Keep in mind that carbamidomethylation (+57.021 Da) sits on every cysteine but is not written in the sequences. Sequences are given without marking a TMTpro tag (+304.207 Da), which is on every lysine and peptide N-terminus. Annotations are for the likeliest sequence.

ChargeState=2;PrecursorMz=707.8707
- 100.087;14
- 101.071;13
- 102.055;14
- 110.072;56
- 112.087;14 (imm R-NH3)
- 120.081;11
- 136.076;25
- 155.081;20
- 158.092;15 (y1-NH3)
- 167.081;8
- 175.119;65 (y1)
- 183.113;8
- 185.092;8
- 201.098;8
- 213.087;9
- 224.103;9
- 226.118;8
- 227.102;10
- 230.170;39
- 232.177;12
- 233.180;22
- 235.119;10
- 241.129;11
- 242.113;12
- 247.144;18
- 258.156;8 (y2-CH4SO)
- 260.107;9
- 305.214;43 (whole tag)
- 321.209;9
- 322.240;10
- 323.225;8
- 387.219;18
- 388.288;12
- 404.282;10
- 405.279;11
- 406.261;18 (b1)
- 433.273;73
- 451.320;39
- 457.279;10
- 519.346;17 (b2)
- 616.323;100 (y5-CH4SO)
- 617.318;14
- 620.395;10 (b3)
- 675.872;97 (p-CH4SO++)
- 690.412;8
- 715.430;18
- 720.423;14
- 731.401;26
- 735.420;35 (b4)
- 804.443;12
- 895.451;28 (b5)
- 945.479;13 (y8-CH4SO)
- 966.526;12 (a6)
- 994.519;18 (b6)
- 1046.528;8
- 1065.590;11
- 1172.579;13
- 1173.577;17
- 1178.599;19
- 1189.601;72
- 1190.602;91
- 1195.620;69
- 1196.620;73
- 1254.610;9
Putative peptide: TLTDCVVM[+15.9949]R (good)
Chemical formula: C52[13C]7H104N14[15N]2O19S2; Mass error: -0.9 ppm; Matched intensity: 32%; Backbone bonds with an ion: 7 of 8; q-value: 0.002; Residues whose order the peaks leave open: V7-M8

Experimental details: Sample: Homo sapiens. Sample details: strain: HEK293; material: cells; fraction: 8. Digest: trypsin. Measured on Q Exactive (HCD).